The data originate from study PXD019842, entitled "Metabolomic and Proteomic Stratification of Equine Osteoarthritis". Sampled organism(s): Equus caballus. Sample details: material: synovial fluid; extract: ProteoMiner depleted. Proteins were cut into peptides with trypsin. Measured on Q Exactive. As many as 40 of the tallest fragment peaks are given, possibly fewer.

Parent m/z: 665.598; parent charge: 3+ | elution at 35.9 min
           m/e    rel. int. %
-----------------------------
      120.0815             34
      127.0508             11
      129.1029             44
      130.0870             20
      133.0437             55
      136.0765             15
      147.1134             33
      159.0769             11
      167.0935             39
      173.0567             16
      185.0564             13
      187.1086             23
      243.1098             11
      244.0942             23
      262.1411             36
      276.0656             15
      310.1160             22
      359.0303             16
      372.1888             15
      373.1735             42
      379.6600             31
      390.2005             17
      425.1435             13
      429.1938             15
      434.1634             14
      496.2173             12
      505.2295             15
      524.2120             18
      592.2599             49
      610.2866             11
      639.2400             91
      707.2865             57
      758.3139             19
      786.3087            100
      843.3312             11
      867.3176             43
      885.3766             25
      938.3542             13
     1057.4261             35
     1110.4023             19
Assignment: (cam)-DVDHDFVGDAC(cam)DSDQDK
Match probability: 75%
Next best: DVDH(cam)DFVGDAC(cam)DSDQDK (confidence 10%); something unlisted (confidence 15%)
The doubt is over which residue is modified.
Protein match: Cartilage oligomeric matrix protein (COMP, F6U3D3)
Location: 424-440
Measured neutral mass: 1993.772 Da
Annotation for the first candidate: b6 = 786.31, b5 = 639.24, y6 = 707.29, Imm-C(cam) = 133.04, y5 = 592.26, y1-18 = 129.10, y7 = 867.32, y3-17 = 373.17, y2 = 262.14, b9 = 1057.43, Imm-F = 120.08, y1 = 147.11, b7 = 885.38, int(DQ) = 244.09, y1-17 = 130.09, a6 = 758.31, y10 = 1110.40, b4 = 524.21, y3 = 390.20, b1 = 173.06, y3-18 = 372.19, int(C(cam)D) = 276.07, y4 = 505.23, y7(2+) = 434.16, y8 = 938.35, a4 = 496.22